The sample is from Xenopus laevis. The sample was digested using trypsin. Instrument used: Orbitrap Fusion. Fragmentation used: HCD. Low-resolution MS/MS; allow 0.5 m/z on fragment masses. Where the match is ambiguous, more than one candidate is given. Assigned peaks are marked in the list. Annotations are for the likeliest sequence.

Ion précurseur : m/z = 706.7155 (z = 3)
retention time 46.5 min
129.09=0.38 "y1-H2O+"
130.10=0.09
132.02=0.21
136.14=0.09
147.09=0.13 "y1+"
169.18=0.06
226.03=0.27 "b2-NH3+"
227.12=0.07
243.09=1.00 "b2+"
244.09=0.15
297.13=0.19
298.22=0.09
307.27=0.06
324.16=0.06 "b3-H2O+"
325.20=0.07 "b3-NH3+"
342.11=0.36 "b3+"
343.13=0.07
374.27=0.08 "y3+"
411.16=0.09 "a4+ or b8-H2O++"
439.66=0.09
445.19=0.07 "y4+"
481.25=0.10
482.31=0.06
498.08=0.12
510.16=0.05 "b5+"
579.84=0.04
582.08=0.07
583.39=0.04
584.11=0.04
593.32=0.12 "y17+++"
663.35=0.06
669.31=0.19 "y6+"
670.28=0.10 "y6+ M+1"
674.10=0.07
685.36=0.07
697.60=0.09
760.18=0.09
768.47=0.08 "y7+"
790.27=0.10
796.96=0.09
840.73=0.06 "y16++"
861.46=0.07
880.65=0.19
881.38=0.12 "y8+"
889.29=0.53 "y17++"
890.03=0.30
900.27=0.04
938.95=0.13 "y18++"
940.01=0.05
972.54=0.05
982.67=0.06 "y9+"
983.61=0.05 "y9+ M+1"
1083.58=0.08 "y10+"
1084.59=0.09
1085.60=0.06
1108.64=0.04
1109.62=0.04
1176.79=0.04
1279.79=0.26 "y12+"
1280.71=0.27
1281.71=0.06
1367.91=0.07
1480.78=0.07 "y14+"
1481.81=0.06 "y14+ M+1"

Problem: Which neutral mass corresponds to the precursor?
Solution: Applying (m/z − 1.00728) × 3 yields 2117.125 Da.

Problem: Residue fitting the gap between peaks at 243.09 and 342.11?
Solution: The two peaks differ by 99.02; this matches valine (V), residue mass 99.07.

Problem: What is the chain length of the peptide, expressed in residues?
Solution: The peptide is 20 residues long.

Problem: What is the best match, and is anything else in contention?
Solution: NQVPAQNSPVTTLVSHANIK (high)

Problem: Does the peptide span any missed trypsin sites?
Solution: Missed sites: 0.